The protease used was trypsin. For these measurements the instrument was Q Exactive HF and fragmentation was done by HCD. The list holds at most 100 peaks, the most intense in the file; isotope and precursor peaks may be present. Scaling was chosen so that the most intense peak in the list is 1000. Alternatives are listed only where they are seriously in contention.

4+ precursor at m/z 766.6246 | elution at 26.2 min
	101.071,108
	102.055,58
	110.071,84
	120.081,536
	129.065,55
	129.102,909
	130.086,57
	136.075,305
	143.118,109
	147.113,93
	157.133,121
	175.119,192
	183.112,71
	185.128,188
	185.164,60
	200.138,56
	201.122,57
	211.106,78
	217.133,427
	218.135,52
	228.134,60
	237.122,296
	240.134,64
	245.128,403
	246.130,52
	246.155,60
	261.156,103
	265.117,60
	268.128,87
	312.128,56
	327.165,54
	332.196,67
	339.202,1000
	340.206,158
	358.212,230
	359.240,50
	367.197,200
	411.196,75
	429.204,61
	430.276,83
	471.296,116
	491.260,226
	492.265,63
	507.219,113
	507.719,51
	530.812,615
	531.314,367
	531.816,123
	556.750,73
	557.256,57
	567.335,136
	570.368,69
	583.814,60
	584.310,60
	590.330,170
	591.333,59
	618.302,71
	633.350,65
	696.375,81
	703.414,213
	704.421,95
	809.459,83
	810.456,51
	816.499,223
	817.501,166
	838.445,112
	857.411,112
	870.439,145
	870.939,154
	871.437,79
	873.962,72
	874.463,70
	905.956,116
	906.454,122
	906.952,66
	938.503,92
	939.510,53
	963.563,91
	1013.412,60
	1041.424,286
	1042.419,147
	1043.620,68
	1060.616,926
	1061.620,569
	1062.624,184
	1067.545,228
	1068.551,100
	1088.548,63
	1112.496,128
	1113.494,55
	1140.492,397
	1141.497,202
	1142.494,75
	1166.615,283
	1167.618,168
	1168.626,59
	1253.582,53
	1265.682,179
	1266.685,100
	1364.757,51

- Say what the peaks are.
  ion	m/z
y1	175.119
y2	246.155
y3	359.240
y4	430.276
y5	567.335
y6	696.375
y7	809.459
y8	938.503
y9	1067.545
y10	1166.615
y10++	583.814
y11	1265.682
y11++	633.350
y12	1364.757
y17++	870.439
y18++	905.956
b2	265.117
b9	1041.424
b10	1140.492
b11	1253.582
y17-CH4SO++	838.445
y18-CH4SO++	873.962
a2	237.122
a10	1112.496
imm(E)	102.055
imm(H)	110.071
imm(F)	120.081
imm(Y)	136.075
y10++ M+1	584.310
y7 M+1	810.456
y17++ M+1	870.939
y17++ M+2	871.437
y18-CH4SO++ M+1	874.463
y18++ M+1	906.454
y18++ M+2	906.952
y8 M+1	939.510
b9 M+1	1042.419
y9 M+1	1068.551
a10 M+1	1113.494
b10 M+1	1141.497
b10 M+2	1142.494
y10 M+1	1167.618
y10 M+2	1168.626
y11 M+1	1266.685

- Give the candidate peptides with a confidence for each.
  TYDADRDGFVIAGGGGM(ox)VVVEELEHALAR (prob. 99%)